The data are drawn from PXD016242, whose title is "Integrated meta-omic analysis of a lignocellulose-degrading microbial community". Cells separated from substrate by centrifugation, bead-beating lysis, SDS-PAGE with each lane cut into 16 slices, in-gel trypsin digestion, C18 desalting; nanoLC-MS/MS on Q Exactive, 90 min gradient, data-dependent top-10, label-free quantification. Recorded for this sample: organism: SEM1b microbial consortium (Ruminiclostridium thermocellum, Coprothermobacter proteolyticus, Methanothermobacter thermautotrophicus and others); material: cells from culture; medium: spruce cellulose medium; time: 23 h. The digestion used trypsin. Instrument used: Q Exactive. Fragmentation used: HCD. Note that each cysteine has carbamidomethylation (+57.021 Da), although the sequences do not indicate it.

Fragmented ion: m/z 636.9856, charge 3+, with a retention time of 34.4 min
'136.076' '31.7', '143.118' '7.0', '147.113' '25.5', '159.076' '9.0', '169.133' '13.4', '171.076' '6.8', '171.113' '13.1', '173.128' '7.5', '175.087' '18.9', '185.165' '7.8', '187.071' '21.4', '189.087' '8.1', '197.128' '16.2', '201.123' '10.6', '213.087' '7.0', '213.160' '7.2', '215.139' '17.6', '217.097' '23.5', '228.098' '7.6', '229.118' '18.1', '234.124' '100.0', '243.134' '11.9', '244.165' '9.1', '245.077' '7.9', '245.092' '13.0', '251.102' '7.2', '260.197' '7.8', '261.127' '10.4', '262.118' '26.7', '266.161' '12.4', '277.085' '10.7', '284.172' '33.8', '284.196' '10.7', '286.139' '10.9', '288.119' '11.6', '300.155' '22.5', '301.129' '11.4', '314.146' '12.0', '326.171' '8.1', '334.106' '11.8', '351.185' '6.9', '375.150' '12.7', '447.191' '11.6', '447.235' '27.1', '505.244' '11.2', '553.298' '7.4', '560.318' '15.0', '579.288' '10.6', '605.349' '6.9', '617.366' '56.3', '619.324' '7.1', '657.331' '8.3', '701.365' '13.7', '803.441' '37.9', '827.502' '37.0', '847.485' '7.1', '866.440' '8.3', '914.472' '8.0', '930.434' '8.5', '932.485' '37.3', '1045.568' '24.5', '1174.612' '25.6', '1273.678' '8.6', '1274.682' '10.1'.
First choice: NFSTGEVEIEGSVIYHK (confidence 99%)
Mods: none | Formula: C85H129N21O29 | Matched intensity: 60% | Backbone bonds with an ion: 10 of 16 | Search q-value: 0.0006 | From protein: Glycosyltransferase 36 (Cthe_0275, A3DC35) | Residues: 167-183 | Residues whose order the peaks leave open: N1-F2, S3-E6, G11-V13
Annotation:
- immonium Y, 136.076
- y1, 147.113
- int. TG, 159.076
- int. ST-H2O, 171.076
- int. VI-CO, 185.165
- int. GE, 187.071
- int. ST, 189.087
- int. EV-CO, 201.123
- int. VI, 213.160
- int. EI-CO, 215.139
- int. EV, 229.118
- a2, 234.124
- int. EI, 243.134
- b2-NH3, 245.092
- b2, 262.118
- y2-H2O, 266.161
- y2, 284.172
- int. GEV, 286.139
- int. TGE, 288.119
- int. IEG, 300.155
- int. YH, 301.129
- int. STGE, 375.150
- y3, 447.235
- y4, 560.318
- y7, 803.441
- y8-H2O, 914.472
- y8, 932.485
- y9, 1045.568
- y10, 1174.612
- y11, 1273.678
- y11 isotope, 1274.682